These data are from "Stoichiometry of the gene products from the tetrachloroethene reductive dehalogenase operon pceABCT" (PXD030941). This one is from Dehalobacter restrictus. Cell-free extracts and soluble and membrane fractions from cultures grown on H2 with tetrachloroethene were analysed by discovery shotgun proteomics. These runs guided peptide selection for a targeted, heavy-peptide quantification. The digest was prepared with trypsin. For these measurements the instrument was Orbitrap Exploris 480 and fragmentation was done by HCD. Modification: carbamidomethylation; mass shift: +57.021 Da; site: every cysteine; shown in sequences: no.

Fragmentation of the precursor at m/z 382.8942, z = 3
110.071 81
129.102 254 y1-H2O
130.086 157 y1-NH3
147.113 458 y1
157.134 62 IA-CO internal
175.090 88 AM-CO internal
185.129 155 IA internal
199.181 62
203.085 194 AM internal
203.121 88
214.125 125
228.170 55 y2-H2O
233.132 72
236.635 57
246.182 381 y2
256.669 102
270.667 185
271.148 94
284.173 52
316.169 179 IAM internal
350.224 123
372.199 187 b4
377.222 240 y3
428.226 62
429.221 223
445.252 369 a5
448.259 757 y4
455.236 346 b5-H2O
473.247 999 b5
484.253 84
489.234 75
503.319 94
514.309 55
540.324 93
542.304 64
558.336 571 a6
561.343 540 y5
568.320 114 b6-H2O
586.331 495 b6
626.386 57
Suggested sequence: RTGGTIIAMVK
Confidence: near certain, 99%
PTMs: none
Chemical formula: C49H91N15O14S
Monoisotopic mass: 1145.6591 Da
Mass error: +1.5 ppm
Matched intensity: 78%
Bond coverage: 7 of 10
Protein: Potassium:proton antiporter (GQ588_08725, A0A857DH99)
Measured neutral mass: 1145.661 Da